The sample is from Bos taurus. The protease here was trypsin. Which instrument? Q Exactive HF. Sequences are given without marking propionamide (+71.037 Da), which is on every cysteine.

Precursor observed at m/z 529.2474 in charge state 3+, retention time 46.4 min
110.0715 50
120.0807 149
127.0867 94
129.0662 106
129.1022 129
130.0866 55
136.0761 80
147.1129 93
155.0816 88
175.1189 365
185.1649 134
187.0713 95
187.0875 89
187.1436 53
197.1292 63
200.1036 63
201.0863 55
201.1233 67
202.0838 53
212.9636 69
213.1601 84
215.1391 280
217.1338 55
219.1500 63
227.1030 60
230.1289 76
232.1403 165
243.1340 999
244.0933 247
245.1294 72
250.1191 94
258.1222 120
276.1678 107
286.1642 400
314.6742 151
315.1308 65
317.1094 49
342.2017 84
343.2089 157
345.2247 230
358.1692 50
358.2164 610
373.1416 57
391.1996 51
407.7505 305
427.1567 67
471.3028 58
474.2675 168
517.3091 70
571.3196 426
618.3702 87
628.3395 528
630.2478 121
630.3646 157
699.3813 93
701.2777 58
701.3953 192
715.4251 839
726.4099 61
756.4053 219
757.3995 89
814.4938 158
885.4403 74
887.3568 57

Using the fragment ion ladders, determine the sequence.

In neutral form, the 3+ precursor at m/z 529.2474 has a mass of 1584.720 Da.

In the y series, reading runs from the C-terminus and begins at water plus a proton (19.018):
y1 175.1189: +156.1011 = R
y2 232.1403: +57.0214 = G
y3 345.2247: +113.0844 = L/I
y4 474.2675: +129.0428 = E
y5 571.3196: +97.0521 = P
y6 628.3395: +57.0199 = G
y7 699.3813: +71.0418 = A
y8 756.4053: +57.0240 = G
y9 885.4403: +129.0350 = E
Delta (MH+ - last y): 700.29 = an unread stretch

From a start of one proton (1.007), the b ions read from the N-terminal end:
b2 258.1222: +257.1149 = perhaps A + W, or E + Q (order unknown)
b? 630.2478: +372.1256 = an unread stretch
b? 701.2777: +71.0299 = A
b? 887.3568: +186.0791 = perhaps W, or A + D, or E + G (order unknown)

Reading, N- to C-terminus: <gap 257.1149><gap 372.1256>AEGAGPELGR (unresolved stretches are given as masses). Each L may be isoleucine.

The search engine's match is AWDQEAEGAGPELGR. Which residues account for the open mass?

AW weighs 257.116, for the gap of 257.1149.
DQE weighs 372.128, for the gap of 372.1256.
Total: 1584.717 Da calculated, 1584.720 Da from the precursor.

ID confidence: near certain, 99%
Fragment assignments: 628.3395 y6; 571.3196 y5; 286.1642 y5^2; 175.1189 y1; 345.2247 y3; 756.4053 y8; 474.2675 y4; 232.1403 y2; 314.6742 y6^2; 630.2478 b5; 258.1222 b2; 699.3813 y7; 230.1289 a2; 885.4403 y9; 315.1308 int(EGAG); 701.2777 b6; 887.3568 b8